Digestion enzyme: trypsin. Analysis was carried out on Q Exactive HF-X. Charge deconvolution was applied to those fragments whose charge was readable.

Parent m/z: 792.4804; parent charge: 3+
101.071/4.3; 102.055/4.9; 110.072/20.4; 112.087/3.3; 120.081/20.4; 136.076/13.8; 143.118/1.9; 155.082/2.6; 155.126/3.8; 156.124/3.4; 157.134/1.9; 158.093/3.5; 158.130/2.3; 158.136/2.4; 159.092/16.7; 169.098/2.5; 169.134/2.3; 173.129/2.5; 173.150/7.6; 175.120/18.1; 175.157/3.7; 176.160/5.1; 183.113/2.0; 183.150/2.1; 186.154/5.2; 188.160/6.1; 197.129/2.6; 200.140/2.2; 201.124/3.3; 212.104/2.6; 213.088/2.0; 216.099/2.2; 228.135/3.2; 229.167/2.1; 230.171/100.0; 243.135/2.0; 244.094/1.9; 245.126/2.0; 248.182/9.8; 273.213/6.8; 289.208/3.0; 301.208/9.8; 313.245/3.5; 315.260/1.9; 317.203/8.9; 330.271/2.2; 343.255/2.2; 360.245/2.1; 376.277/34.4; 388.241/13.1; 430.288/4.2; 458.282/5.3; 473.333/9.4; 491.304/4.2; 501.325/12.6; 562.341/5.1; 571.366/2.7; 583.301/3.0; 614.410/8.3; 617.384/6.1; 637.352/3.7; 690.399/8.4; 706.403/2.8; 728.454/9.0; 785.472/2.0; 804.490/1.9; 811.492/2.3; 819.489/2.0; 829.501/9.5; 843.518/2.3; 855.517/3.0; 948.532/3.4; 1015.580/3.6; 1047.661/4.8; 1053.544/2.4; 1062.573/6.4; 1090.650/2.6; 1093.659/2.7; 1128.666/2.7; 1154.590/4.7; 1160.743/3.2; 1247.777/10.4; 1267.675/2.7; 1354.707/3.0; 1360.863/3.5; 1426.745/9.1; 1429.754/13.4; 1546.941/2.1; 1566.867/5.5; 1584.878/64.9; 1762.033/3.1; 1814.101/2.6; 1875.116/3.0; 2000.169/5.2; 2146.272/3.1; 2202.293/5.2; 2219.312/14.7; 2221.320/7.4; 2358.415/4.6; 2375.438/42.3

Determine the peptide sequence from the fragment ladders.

A precursor at m/z 792.4804 with charge 3+ means a neutral mass of 2374.419 Da.

y ladder, starting at 19.018 for water plus a proton, read from the C-terminus:
y1 376.277: +357.259 = K(+229.16)
y2 491.304: +115.027 = D
y3 562.341: +71.037 = A
y4 690.399: +128.058 = Q
y5 1047.661: +357.262 = K(+229.16)
y6 1160.743: +113.082 = L/I
y7 1247.777: +87.034 = S
y8 1360.863: +113.086 = L/I
y9 1546.941: +186.078 = W
y11 1762.033: +215.092 = a gap that may be N + T, or Q + S (this step gives no order)
y12 1875.116: +113.083 = L/I
Last y -> MH+ (whole peptide): 500.31 = a gap that may be D + R, after taking off the terminal +229.16 (this step gives no order)

We read the b series from the N-terminus, starting from a proton (1.007):
b1 301.208: +300.201 = A with the terminal +229.16
b2 388.241: +87.033 = S
b3 501.325: +113.084 = L/I
b4 614.410: +113.085 = L/I
b5 728.454: +114.044 = N
b6 829.501: +101.047 = T
b7 1015.580: +186.079 = W
b8 1128.666: +113.086 = L/I
b? 1814.101: +685.435 = a gap (residues unknown)
b? 2000.169: +186.068 = a gap that may be W, or A + D, or E + G (this step gives no order)
MH+ less water exceeds the last b ion by 357.25, corresponding to K(+229.16)

The spectrum matches [TMT6plex]-ASILNTWISLK[TMT6plex]QADK[TMT6plex], whose calculated mass is 2374.419 Da. The mass differences alone cannot distinguish L from I.

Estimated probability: 0.99
Peak annotations: 230.17 = tag ion, 2375.44 = parent, 376.28 = y1, 159.09 = W immonium, 388.24 = b2, 501.33 = b3, 1247.78 = y7, 301.21 = b1, 829.50 = b6, 473.33 = a3, 728.45 = b5, 690.40 = y4, 614.41 = b4, 273.21 = a1, 2000.17 = b14, 562.34 = y3, 1047.66 = y5, 101.07 = Q immonium, 491.30 = y2, 1015.58 = b7, 1360.86 = y8, 1160.74 = y6, 1762.03 = y11, 1875.12 = y12, 1128.67 = b8, 1814.10 = b12, 811.49 = b6-18, 843.52 = b11^2+, 360.25 = a2, 1546.94 = y9